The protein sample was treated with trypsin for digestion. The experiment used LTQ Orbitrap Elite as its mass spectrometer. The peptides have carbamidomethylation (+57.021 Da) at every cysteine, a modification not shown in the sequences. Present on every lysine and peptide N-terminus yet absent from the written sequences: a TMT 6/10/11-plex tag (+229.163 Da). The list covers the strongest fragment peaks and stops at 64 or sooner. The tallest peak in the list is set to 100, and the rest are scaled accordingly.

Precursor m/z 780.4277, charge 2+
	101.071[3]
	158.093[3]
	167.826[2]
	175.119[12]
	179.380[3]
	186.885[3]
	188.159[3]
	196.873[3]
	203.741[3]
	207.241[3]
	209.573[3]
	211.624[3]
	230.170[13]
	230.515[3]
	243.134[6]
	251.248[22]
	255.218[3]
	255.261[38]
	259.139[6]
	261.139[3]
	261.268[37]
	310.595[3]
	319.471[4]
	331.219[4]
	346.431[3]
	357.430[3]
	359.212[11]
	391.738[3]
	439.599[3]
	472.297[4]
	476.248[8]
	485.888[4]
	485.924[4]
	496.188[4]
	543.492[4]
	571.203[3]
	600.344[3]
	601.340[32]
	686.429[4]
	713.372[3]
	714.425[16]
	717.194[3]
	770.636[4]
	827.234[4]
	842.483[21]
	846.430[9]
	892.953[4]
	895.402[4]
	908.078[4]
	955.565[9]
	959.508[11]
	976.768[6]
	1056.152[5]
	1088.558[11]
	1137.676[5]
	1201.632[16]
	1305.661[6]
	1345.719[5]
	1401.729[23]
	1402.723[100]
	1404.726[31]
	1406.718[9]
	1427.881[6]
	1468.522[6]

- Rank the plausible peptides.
  ELELQLEEATR (prob. 0.99)

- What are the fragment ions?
  Imm-Q 101.071, y1-NH3 158.093, y1 175.119, tag ion 230.170, y2-NH3 259.139, a1 331.219, b1 359.212, b2 472.297, y4 476.248, b3 601.340, a4 686.429, b4 714.425, b5 842.483, y7 846.430, b6 955.565, y8 959.508, y9 1088.558, y10 1201.632

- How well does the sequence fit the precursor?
  The calculated m/z equals 780.4275; accordingly, the error equals +0.2 ppm.

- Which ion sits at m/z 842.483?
  For m/z 842.483, the assignment is b5: the first 5 residues (ELELQ), charge 1+.